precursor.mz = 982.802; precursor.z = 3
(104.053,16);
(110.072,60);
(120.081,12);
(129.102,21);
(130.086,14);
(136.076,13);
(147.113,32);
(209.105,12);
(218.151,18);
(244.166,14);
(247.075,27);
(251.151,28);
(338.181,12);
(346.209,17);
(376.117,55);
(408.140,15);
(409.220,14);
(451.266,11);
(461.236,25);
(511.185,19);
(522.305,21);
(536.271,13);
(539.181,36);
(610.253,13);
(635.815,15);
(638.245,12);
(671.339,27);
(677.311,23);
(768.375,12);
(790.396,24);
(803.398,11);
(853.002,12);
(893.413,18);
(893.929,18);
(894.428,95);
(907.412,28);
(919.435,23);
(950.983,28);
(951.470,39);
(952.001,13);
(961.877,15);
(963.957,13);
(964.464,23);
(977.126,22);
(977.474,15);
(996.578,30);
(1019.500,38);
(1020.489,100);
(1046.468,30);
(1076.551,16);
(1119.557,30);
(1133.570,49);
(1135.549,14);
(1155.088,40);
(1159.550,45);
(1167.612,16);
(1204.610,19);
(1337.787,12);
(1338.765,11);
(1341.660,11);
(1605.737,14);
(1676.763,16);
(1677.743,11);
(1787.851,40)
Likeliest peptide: MDEYVASLHLPSFDAHLTELTDDQAK
Chance of being right: 0.99
Modifications: none
Calculated mass: 2945.3753 Da
Backbone bonds with an ion: 19 of 25
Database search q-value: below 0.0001
Order not fixed by the main ion series: M1-D2, S7-L8, P11-D14, T21-D22
Fragment annotation: 147.11 (y1), 218.15 (y2), 346.21 (y3), 461.24 (y4), 677.31 (y6), 790.40 (y7), 919.44 (y8), 1020.49 (y9), 1133.57 (y10), 635.82 (y11 2+), 1341.66 (y12), 671.34 (y12 2+), 1787.85 (y16), 894.43 (y16 2+), 1019.50 (y18 2+), 1119.56 (y20 2+), 1155.09 (y21 2+), 1204.61 (y22 2+), 247.08 (b2), 376.12 (b3), 539.18 (b4), 638.25 (b5), 1046.47 (b9), 1159.55 (b10), 1605.74 (b14), 1676.76 (b15), 907.41 (b16 2+), 963.96 (b17 2+), 1135.55 (b20 2+), 129.10 (y1-H2O), 130.09 (y1-NH3), 511.19 (a4), 610.25 (a5), 977.13 (p-NH3 3+), 209.11 (internal AH), 251.15 (internal LH), 338.18 (internal SLH), 408.14 (internal DEY), 409.22 (internal ASLH), 451.27 (internal SLHL), 104.05 (immonium M), 110.07 (immonium H), 120.08 (immonium F), 136.08 (immonium Y), 964.46 (b17 2+ isotope)

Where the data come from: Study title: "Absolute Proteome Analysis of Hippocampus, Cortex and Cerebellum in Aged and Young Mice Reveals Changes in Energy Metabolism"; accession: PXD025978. This sample is of Mus musculus origin. The proteins were cleaved with trypsin. Instrument: Q Exactive HF (fragmentation by HCD).